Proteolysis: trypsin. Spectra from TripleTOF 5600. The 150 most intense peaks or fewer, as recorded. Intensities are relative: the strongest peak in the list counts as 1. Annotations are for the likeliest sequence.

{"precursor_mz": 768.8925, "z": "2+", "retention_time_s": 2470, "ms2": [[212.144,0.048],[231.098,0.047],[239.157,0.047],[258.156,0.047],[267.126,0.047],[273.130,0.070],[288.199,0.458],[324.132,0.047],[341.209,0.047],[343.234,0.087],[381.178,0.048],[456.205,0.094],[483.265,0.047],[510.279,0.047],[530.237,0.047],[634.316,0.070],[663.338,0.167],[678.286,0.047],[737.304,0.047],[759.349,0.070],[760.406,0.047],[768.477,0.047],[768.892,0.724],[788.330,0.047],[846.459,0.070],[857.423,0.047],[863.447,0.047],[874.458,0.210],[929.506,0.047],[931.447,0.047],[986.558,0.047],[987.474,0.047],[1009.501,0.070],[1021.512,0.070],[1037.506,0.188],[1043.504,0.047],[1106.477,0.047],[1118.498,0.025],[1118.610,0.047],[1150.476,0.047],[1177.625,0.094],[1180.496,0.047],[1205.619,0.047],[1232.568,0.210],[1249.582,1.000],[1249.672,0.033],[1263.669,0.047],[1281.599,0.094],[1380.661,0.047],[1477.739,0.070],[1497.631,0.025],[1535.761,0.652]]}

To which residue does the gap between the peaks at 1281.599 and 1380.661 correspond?
The step is 99.062; valine (V) has residue mass 99.068 and matches it.

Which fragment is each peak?
288.199: y2, 456.205: PASAE internal, 483.265: y4-NH3, 663.338: y5, 768.892: prec²⁺, 857.423: b8-NH3, 874.458: b8, 1009.501: a9, 1021.512: y9, 1037.506: b9, 1232.568: b11-NH3, 1249.582: b11, 1281.599: y11, 1380.661: y12

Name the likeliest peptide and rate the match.
RVYPASAEYPDLR
Estimated probability: 99%
Close rivals: nothing close